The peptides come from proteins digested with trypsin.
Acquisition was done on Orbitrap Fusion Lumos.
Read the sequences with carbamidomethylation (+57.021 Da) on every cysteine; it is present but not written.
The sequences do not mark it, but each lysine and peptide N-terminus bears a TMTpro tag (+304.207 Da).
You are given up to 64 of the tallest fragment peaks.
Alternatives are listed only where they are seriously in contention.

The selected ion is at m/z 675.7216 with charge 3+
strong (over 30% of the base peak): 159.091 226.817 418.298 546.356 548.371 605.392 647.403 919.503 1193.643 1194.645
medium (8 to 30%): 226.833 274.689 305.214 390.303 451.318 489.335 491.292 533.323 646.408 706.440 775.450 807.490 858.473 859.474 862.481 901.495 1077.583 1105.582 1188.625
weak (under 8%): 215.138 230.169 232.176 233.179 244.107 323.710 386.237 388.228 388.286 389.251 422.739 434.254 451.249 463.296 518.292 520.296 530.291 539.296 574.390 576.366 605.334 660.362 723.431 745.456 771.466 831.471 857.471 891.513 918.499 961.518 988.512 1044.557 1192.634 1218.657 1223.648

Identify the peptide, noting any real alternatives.
1. EVLESGWITTGPK [secure]

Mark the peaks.
159.091: imm. W
274.689: y(2)^2
305.214: cleaved tag
434.254: b(1)
451.318: y(1)
533.323: b(2)
548.371: y(2)
605.392: y(3)
646.408: b(3)
706.440: y(4)
775.450: b(4)
807.490: y(5)
862.481: b(5)
891.513: a(6)
901.495: b(6)-H2O
919.503: b(6)
1077.583: a(7)
1105.582: b(7)
1218.657: b(8)